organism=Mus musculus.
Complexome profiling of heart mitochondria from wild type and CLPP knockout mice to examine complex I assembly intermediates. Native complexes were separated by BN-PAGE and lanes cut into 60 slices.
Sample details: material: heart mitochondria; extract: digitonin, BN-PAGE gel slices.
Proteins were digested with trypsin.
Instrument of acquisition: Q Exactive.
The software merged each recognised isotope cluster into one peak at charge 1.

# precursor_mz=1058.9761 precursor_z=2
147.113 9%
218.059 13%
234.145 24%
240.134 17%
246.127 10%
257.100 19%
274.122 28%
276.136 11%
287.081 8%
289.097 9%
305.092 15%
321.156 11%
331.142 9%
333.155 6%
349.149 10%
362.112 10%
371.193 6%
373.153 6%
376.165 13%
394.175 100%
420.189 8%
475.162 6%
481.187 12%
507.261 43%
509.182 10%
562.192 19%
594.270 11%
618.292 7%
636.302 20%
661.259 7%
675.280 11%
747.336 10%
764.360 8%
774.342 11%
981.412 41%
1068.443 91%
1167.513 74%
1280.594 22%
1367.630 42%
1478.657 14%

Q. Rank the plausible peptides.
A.
1. LC(cam)GSGFQSIVSGC(cam)QEIC(cam)SK (prob. 99%)

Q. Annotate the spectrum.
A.
- 147.11: y1
- 234.15: y2
- 394.18: y3
- 507.26: y4
- 636.30: y5
- 764.36: y6
- 981.41: y8
- 1068.44: y9
- 1167.51: y10
- 1280.59: y11
- 1367.63: y12
- 274.12: b2
- 331.14: b3
- 376.17: y3-H2O
- 618.29: y5-H2O
- 747.34: y6-NH3
- 1478.66: y13-NH3
- 246.13: a2
- 218.06: internal C(cam)G
- 276.14: internal FQ
- 287.08: internal C(cam)GS-H2O
- 289.10: internal C(cam)Q
- 305.09: internal C(cam)GS
- 333.16: internal GFQ
- 349.15: internal GSGF
- 362.11: internal C(cam)GSG
- 371.19: internal QEI
- 420.19: internal SGFQ
- 475.16: internal GC(cam)QE